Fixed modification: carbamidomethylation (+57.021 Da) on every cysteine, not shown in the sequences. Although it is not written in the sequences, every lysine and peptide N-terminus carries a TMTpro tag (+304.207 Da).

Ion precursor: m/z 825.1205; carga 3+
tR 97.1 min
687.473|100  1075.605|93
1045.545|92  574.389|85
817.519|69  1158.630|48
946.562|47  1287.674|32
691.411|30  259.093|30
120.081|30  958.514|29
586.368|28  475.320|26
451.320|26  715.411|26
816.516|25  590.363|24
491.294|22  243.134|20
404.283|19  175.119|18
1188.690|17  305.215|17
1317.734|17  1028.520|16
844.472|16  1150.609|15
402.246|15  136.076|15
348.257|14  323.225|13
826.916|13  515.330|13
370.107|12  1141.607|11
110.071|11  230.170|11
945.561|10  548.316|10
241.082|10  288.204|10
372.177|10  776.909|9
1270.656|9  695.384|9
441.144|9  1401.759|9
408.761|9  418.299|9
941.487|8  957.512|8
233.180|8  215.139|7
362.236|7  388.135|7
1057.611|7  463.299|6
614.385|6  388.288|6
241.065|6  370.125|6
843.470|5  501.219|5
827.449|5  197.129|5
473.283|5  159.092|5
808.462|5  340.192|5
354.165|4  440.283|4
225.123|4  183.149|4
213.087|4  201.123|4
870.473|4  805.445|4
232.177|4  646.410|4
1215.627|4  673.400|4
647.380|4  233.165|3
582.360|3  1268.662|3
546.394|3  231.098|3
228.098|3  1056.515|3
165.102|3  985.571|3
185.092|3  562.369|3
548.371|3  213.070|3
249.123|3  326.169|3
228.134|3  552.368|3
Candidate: VAVLEEELELSNQEALNLR
Est. probability: 0.99
Alternative assignments: n/a
PTMs: only the fixed ones
Molecular formula: C101[13C]7H182N26[15N]2O37
Precursor mass error: +0.0 ppm
Bond coverage: 14 of 18
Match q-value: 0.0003
Precursor neutral mass: 2472.340 Da
Order not fixed by the main ion series: E7-S11
Fragment annotation:
175.119  y1
288.204  y2
402.246  y3
515.330  y4
586.368  y5
715.411  y6
843.470  y7
957.512  y8
404.283  b1
475.320  b2
574.389  b3
687.473  b4
816.516  b5
945.561  b6
1268.662  y11-H2O
941.487  y16-H2O^2
546.394  a3
354.165  int(LEE-H2O)
370.125  int(EEE-H2O)
372.177  int(LEE)
388.135  int(EEE)
501.219  int(LEEE)
305.215  cleaved tag

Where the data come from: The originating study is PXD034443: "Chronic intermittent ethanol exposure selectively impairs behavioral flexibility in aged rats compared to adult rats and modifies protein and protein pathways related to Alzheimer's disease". Organism: Rattus norvegicus. Sample conditions: material: hippocampus; time: aged (70 weeks old at start); tmt mix: ethanol gavage and water gavage rats; fraction: 15. Enzymatic digestion was performed using trypsin. Source instrument: Q Exactive HF.